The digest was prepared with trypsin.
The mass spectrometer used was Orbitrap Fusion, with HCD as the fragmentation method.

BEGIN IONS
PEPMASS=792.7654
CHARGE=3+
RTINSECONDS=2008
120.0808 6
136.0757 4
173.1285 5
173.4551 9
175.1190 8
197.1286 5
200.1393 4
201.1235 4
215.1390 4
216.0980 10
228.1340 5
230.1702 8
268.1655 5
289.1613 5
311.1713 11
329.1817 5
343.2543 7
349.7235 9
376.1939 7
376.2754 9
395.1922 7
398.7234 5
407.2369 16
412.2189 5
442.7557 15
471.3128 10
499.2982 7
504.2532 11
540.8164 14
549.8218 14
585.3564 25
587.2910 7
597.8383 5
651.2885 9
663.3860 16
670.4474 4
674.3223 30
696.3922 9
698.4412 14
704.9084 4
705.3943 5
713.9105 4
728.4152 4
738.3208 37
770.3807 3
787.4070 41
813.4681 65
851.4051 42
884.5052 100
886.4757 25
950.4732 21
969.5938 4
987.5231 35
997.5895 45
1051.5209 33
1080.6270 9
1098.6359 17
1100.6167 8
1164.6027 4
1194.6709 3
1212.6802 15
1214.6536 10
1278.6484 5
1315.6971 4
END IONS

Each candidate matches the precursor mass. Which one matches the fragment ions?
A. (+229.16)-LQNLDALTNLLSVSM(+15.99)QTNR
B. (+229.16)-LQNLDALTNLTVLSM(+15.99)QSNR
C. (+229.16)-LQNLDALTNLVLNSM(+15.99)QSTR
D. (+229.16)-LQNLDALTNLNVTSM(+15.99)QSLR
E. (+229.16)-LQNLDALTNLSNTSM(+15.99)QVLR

Best fit: B
Series b and y, matched ions: 15 for A, 20 for B, 13 for C, 13 for D and 13 for E.

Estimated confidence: 99%
Matched peaks:
y1+: 175.1190
y2+: 289.1613
y3+: 376.1939
y4+: 504.2532
y5+: 651.2885
y6+: 738.3208
y7+: 851.4051
y8+: 950.4732
y9+: 1051.5209
y10+: 1164.6027
y11+: 1278.6484
b1+: 343.2543
b2+: 471.3128
b3+: 585.3564
b4+: 698.4412
b5+: 813.4681
b6+: 884.5052
b7+: 997.5895
b8+: 1098.6359
b9+: 1212.6802
y5-CH4SO+: 587.2910
y6-CH4SO+: 674.3223
y7-CH4SO+: 787.4070
y8-CH4SO+: 886.4757
y9-CH4SO+: 987.5231
y11-CH4SO+: 1214.6536
y12-CH4SO+: 1315.6971
b8-H2O+: 1080.6270
b9-H2O+: 1194.6709
a4+: 670.4474
a7+: 969.5938
int. TV-CO: 173.1285
int. LT-H2O: 197.1286
int. NL-CO: 200.1393
int. TV: 201.1235
int. LT: 215.1390
int. TN: 216.0980
int. NL: 228.1340
int. LTN-H2O: 311.1713
int. LTN: 329.1817
intact tag: 230.1702